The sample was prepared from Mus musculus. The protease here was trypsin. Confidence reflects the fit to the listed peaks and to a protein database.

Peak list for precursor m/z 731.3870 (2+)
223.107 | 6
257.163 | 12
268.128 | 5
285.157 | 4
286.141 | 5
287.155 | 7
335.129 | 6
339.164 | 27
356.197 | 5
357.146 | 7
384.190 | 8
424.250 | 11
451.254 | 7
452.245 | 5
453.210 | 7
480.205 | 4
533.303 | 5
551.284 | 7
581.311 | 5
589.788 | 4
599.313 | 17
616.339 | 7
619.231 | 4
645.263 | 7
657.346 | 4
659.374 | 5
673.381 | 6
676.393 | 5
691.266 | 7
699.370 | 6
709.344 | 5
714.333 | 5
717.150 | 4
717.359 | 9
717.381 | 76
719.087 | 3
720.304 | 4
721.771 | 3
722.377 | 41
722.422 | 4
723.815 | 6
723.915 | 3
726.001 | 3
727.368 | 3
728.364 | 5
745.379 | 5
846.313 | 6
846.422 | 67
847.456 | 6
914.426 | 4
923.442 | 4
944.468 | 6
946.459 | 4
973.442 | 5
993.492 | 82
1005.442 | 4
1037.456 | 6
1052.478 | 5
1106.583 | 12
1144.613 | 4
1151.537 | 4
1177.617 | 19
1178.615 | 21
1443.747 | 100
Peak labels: no ion series assigned
Proposed peptide: no reliable match